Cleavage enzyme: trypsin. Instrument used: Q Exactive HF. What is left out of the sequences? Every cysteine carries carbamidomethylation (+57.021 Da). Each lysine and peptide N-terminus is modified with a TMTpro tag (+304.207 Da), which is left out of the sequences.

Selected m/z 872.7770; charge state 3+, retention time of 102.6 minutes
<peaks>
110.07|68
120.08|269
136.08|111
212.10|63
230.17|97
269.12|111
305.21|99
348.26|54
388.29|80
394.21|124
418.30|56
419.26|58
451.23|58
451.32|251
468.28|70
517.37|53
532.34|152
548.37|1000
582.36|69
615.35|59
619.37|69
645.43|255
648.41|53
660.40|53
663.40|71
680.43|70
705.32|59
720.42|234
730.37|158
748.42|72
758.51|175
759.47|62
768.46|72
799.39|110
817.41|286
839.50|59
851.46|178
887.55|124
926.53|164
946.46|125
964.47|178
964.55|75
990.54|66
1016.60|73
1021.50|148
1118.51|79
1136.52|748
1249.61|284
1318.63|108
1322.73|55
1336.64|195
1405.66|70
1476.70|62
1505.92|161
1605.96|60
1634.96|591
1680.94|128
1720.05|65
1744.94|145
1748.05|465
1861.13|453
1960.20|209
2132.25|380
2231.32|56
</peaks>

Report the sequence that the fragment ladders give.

The 3+ precursor at m/z 872.7770 corresponds to a neutral mass of 2615.309 Da.

The y series goes from the C-terminus, and its starting value is water plus a proton (19.018):
y1 451.32: +432.30 = K(+304.21)
y2 548.37: +97.05 = P
y3 663.40: +115.03 = maybe D
y4 720.42: +57.02 = G
y5 851.46: +131.04 = M
y6 964.55: +113.09 = L/I
Last y ion to MH+: 1651.77 = residues not identified by this step

b series, read from the N-terminus, starting from a proton (1.007):
b1 468.28: +467.27 = Y with the terminal +304.21
b2 615.35: +147.07 = F
b3 730.37: +115.02 = D
b4 817.41: +87.04 = S
b5 964.47: +147.06 = F
b6 1021.50: +57.03 = G
b7 1136.52: +115.02 = D
b8 1249.61: +113.09 = L/I
b9 1336.64: +87.03 = S

b 1336.64 plus y 964.55 differs from the neutral mass plus two protons by 316.13 = a gap that could be C(+57.02) + R

These singly charged ions give only part of the sequence: YFDSFGDLS[316.13 Da]LMG[115.03 Da]PK. L is written for L/I.

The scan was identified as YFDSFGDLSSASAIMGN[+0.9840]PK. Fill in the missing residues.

316.13: SASA, 316.138 by calculation
115.03: N[+0.9840], 115.027 by calculation
Its calculated mass is 2615.307 Da, and the precursor gives 2615.309.

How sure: high
Annotation:
548.37 y2
1136.52 b7
817.41 b4
1249.61 b8
120.08 imm. F
451.32 y1
720.42 y4
1336.64 b9
851.46 y5
964.47 b5
730.37 b3
1021.50 b6
946.46 b5-H2O
136.08 imm. Y
799.39 b4-H2O
1318.63 b9-H2O
305.21 whole tag
1118.51 b7-H2O
964.55 y6
663.40 y3
468.28 b1
1405.66 b10-H2O
1476.70 b11-H2O
615.35 b2